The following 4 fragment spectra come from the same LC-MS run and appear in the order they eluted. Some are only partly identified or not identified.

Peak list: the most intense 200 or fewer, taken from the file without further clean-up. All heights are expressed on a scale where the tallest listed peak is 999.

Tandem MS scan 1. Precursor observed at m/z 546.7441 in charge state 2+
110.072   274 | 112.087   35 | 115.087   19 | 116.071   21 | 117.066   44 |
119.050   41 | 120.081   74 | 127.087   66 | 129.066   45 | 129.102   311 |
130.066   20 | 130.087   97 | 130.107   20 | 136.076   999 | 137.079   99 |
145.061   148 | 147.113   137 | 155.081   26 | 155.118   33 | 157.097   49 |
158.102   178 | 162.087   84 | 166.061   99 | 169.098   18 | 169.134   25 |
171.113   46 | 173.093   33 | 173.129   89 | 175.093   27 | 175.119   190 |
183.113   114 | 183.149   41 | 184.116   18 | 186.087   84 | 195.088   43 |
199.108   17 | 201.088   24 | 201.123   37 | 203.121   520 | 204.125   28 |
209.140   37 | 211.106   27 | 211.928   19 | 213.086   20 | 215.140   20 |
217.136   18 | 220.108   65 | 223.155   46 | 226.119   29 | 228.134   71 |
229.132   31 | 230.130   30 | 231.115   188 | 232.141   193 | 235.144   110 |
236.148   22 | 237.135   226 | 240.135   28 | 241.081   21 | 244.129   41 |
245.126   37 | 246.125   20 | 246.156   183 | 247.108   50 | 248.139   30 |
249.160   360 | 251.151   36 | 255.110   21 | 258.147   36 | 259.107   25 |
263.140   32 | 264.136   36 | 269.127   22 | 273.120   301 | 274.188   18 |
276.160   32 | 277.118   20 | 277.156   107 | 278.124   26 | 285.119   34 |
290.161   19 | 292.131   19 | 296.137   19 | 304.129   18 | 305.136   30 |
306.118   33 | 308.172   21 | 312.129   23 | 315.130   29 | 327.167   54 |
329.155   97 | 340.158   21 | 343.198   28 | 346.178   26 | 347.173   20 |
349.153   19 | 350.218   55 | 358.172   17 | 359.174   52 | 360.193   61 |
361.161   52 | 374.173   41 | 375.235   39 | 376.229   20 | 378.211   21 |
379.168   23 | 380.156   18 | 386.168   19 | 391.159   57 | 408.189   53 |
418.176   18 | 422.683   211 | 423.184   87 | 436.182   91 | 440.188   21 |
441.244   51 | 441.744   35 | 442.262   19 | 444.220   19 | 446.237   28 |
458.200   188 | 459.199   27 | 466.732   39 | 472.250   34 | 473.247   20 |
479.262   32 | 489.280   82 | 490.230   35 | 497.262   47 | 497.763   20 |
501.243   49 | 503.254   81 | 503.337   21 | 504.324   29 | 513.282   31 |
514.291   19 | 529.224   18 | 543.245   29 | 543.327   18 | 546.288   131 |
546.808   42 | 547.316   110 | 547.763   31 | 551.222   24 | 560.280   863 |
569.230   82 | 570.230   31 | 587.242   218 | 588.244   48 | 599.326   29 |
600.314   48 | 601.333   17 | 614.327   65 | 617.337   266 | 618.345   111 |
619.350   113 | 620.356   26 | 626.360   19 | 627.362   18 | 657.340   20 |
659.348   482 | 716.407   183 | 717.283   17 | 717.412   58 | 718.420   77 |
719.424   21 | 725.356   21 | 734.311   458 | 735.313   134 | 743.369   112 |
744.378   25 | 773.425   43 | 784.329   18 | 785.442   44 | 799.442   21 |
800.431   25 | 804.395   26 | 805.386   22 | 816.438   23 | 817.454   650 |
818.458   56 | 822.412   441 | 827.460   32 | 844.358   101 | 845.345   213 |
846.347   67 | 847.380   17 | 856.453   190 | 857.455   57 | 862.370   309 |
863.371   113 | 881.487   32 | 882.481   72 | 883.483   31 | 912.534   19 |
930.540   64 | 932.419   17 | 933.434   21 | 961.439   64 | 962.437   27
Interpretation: MVQFEEN[-17.0265]GR 75%
Identified fragments:
| m/z | ion |
|---|---|
| 112.087 | R-NH3 immonium |
| 120.081 | F immonium |
| 175.119 | y1 |
| 203.121 | a2 |
| 204.125 | a2 iso1 |
| 231.115 | b2 |
| 232.141 | y2 |
| 285.119 | y5-H2O 2+ |
| 312.129 | y3-NH3 |
| 329.155 | y3 |
| 359.174 | b3 |
| 422.683 | y7-H2O 2+ |
| 423.184 | y7-H2O 2+ iso1 |
| 440.188 | y4-H2O |
| 458.200 | y4 |
| 459.199 | y4 iso1 |
| 569.230 | y5-H2O |
| 570.230 | y5-H2O iso1 |
| 587.242 | y5 |
| 588.244 | y5 iso1 |
| 717.283 | y6-NH3 |
| 734.311 | y6 |
| 735.313 | y6 iso1 |
| 844.358 | y7-H2O |
| 845.345 | y7-NH3 |
| 846.347 | y7-NH3 iso1 |
| 862.370 | y7 |
| 863.371 | y7 iso1 |
| 961.439 | y8 |
| 962.437 | y8 iso1 |

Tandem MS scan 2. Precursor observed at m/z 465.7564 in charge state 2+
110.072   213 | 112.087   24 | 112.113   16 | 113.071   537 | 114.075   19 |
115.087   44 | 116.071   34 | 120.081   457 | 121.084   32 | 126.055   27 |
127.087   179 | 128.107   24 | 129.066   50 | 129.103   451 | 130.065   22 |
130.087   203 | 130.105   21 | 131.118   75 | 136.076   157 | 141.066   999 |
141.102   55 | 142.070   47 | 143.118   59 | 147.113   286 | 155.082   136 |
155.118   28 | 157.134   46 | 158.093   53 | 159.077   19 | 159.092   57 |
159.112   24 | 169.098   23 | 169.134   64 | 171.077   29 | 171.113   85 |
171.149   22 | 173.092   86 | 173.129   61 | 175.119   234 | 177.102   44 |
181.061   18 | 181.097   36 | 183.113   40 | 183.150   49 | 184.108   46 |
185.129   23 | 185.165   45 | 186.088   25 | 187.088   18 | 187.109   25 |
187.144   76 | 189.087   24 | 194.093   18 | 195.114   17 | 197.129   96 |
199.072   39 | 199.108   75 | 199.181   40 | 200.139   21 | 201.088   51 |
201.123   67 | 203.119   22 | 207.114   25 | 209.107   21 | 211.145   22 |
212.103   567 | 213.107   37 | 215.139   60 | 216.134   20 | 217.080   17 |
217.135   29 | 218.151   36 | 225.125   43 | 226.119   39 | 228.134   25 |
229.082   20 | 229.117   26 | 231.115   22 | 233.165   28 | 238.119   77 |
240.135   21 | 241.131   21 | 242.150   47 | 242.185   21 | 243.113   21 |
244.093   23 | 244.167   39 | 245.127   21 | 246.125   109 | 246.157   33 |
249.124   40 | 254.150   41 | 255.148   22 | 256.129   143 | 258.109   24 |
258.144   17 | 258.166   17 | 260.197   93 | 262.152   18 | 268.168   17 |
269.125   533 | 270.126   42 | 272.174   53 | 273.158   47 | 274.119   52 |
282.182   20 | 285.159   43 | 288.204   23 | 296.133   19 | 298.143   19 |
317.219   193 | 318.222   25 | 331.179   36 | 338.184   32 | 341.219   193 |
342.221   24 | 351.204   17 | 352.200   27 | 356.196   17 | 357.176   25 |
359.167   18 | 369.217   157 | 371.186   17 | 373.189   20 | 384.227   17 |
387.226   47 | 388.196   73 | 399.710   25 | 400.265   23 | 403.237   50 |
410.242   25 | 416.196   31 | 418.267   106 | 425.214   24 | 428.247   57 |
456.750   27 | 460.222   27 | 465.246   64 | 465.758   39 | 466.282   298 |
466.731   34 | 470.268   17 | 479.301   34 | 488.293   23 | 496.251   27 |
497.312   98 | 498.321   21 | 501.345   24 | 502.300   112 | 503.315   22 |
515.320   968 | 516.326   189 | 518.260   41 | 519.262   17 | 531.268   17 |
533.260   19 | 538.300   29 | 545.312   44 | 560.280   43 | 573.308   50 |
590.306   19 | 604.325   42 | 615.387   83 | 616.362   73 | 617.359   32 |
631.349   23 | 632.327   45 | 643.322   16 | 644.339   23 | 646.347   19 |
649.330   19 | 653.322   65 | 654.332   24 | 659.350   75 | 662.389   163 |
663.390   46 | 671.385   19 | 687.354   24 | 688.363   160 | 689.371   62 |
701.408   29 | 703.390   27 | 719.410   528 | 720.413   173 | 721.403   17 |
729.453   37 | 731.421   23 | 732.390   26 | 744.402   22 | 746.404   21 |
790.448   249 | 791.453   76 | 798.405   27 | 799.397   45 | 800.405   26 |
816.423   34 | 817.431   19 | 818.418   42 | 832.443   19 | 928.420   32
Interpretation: [+26.0157]-GGAGFPTGLK 90%
Identified fragments:
| m/z | ion |
|---|---|
| 113.071 | a2 |
| 114.075 | a2 iso1 |
| 120.081 | F immonium |
| 121.084 | F immonium iso1 |
| 129.066 | internal GA |
| 129.103 | y1-H2O |
| 130.087 | y1-NH3 |
| 130.105 | y1-H2O iso1 |
| 141.066 | b2 |
| 142.070 | b2 iso1 |
| 143.118 | internal GL-CO |
| 147.113 | y1 |
| 159.077 | internal TG |
| 171.113 | internal GL |
| 181.097 | internal PT-H2O |
| 184.108 | a3 |
| 186.088 | internal GAG |
| 194.093 | b3-H2O |
| 199.108 | internal PT |
| 212.103 | b3 |
| 213.107 | b3 iso1 |
| 217.135 | internal FP-CO |
| 238.119 | internal PTG-H2O |
| 241.131 | a4 |
| 242.185 | y2-H2O |
| 245.127 | internal FP |
| 256.129 | internal PTG |
| 258.166 | y5 2+ |
| 260.197 | y2 |
| 269.125 | b4 |
| 270.126 | b4 iso1 |
| 317.219 | y3 |
| 318.222 | y3 iso1 |
| 351.204 | y7-H2O 2+ |
| 369.217 | internal PTGL |
| 373.189 | internal AGFP |
| 388.196 | a5 |
| 416.196 | b5 |
| 418.267 | y4 |
| 456.750 | parent-H2O 2+ |
| 465.758 | parent 2+ |
| 497.312 | y5-H2O |
| 515.320 | y5 |
| 516.326 | y5 iso1 |
| 662.389 | y6 |
| 663.390 | y6 iso1 |
| 719.410 | y7 |
| 720.413 | y7 iso1 |
| 790.448 | y8 |
| 791.453 | y8 iso1 |

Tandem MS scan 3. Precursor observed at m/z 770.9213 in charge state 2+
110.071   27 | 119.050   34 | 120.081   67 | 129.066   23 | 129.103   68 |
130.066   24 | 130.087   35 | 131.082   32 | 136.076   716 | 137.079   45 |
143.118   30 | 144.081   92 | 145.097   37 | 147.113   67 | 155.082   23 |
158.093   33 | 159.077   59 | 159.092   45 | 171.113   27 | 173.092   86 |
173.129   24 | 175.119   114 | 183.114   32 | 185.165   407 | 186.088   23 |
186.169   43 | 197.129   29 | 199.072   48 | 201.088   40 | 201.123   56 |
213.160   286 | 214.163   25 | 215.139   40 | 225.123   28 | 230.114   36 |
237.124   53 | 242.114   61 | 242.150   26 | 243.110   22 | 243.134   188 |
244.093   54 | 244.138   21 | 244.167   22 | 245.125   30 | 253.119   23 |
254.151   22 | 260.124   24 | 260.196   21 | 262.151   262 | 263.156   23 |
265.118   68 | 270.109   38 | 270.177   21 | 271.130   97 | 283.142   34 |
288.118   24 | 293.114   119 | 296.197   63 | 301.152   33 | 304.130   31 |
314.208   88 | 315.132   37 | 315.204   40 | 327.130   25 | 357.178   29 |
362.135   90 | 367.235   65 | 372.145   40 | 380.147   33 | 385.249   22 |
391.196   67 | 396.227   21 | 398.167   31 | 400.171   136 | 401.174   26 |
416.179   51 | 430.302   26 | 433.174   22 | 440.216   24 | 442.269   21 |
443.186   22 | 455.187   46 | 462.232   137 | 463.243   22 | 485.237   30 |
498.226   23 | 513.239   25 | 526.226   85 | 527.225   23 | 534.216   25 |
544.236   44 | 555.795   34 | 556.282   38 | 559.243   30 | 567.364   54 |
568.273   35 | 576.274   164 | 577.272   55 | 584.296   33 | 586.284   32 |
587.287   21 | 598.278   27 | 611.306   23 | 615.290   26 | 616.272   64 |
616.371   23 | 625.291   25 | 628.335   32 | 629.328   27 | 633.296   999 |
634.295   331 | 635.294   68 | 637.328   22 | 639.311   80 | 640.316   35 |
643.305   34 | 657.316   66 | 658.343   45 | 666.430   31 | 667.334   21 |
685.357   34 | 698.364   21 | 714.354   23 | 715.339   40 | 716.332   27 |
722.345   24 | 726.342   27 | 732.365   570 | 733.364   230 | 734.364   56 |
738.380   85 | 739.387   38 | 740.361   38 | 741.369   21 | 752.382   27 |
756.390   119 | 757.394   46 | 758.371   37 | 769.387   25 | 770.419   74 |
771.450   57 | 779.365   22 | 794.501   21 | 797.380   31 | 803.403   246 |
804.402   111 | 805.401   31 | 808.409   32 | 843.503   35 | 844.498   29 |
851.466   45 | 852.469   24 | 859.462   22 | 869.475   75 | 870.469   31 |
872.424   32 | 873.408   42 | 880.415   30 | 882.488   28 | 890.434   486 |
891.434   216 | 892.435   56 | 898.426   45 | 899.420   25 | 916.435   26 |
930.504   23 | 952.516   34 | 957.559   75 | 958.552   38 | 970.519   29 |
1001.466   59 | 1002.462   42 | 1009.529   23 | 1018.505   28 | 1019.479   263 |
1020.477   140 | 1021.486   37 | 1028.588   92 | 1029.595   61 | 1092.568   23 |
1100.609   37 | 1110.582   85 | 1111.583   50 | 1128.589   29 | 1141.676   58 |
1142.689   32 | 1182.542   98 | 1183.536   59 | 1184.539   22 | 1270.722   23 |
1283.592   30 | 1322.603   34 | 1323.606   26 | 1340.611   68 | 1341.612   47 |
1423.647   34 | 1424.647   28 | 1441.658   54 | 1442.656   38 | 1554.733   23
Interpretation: [+42.0106]-DLELAYQVHGLLK 40%
Identified fragments:
| m/z | ion |
|---|---|
| 110.071 | H immonium |
| 129.103 | y1-H2O |
| 130.087 | y1-NH3 |
| 136.076 | Y immonium |
| 137.079 | Y immonium iso1 |
| 147.113 | y1 |
| 243.134 | a2 |
| 244.138 | a2 iso1 |
| 253.119 | b2-H2O |
| 260.196 | y2 |
| 271.130 | b2 |
| 400.171 | b3 |
| 401.174 | b3 iso1 |
| 430.302 | y4 |
| 556.282 | b9 2+ |
| 567.364 | y5 |
| 576.274 | b10-NH3 2+ |
| 584.296 | b5 |
| 666.430 | y6 |
| 794.501 | y7 |
| 957.559 | y8 |
| 1028.588 | y9 |
| 1029.595 | y9 iso1 |
| 1141.676 | y10 |
| 1142.689 | y10 iso1 |
| 1270.722 | y11 |

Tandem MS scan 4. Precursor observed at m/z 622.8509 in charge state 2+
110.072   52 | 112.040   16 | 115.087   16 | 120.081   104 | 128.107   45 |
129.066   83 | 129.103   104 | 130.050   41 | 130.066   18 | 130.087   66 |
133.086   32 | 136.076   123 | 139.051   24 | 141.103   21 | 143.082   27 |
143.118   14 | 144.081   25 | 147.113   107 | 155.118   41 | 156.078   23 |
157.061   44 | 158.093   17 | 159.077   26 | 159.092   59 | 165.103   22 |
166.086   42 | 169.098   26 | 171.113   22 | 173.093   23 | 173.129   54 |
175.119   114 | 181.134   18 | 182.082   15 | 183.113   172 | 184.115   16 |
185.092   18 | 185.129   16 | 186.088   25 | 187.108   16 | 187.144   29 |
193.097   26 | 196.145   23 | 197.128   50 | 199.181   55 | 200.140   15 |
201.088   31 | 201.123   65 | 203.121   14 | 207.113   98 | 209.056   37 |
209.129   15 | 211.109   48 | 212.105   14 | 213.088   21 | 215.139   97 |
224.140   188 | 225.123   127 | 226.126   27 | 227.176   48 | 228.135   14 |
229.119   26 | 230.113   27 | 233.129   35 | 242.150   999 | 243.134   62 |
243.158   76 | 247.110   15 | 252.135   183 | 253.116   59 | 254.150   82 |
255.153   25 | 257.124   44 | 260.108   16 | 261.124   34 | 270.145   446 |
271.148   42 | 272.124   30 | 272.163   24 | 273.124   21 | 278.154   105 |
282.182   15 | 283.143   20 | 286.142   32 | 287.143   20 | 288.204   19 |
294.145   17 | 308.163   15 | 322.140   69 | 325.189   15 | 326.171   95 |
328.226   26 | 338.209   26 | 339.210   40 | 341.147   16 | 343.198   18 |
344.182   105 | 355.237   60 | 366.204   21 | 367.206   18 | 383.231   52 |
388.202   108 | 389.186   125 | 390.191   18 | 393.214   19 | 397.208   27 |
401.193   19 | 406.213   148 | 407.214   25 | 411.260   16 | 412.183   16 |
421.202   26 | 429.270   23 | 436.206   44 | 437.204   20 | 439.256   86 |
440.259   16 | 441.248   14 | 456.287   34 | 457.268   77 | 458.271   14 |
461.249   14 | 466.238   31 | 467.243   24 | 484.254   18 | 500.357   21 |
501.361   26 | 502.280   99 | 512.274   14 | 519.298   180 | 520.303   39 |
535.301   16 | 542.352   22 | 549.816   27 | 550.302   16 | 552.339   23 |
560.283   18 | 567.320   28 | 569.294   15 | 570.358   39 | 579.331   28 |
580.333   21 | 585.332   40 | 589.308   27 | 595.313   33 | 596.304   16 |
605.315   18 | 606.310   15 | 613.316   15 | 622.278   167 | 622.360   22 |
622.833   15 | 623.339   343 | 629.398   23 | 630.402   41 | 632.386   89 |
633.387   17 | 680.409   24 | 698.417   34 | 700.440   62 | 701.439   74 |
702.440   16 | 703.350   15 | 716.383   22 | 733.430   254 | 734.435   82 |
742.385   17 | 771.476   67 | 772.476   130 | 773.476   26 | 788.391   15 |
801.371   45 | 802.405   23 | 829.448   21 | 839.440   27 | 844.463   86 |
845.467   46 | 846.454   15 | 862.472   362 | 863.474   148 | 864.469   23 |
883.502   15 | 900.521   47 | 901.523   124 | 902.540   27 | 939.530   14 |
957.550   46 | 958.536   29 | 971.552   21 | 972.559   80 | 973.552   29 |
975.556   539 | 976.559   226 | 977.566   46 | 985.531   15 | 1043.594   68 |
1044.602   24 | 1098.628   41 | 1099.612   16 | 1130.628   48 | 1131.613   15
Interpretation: [+42.0106]-NILETLLQMK 80%
Identified fragments:
| m/z | ion |
|---|---|
| 129.066 | a1 |
| 129.103 | y1-H2O |
| 130.087 | y1-NH3 |
| 147.113 | y1 |
| 157.061 | b1 |
| 187.144 | internal TL-CO |
| 197.128 | internal TL-H2O |
| 199.181 | internal IL-CO |
| 215.139 | internal TL |
| 225.123 | internal LE-H2O |
| 226.126 | internal LE-H2O iso1 |
| 227.176 | internal IL |
| 242.150 | a2 |
| 243.134 | internal LE |
| 252.135 | b2-H2O |
| 253.116 | b2-NH3 |
| 260.108 | internal QM |
| 261.124 | y2-NH3 |
| 270.145 | b2 |
| 271.148 | b2 iso1 |
| 278.154 | y2 |
| 326.171 | internal LET-H2O |
| 328.226 | internal TLL |
| 344.182 | internal LET |
| 355.237 | a3 |
| 366.204 | b3-NH3 |
| 383.231 | b3 |
| 388.202 | y3-H2O |
| 389.186 | y3-NH3 |
| 390.191 | y3-NH3 iso1 |
| 406.213 | y3 |
| 407.214 | y3 iso1 |
| 457.268 | internal ILET |
| 458.271 | internal ILET iso1 |
| 512.274 | b4 |
| 519.298 | y4 |
| 520.303 | y4 iso1 |
| 595.313 | b5-H2O |
| 613.316 | b5 |
| 632.386 | y5 |
| 633.387 | y5 iso1 |
| 733.430 | y6 |
| 734.435 | y6 iso1 |
| 844.463 | y7-H2O |
| 845.467 | y7-H2O iso1 |
| 862.472 | y7 |
| 863.474 | y7 iso1 |
| 957.550 | y8-H2O |
| 958.536 | y8-NH3 |
| 975.556 | y8 |
| 976.559 | y8 iso1 |
| 977.566 | y8 iso2 |

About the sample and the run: Sample source (organism): Homo sapiens. Conditions of this sample: strain: HEK293T; material: cells; treatment: bait: NME4. Digestion: trypsin. Mass spectrometer: Q Exactive HF. Fragmentation method: HCD.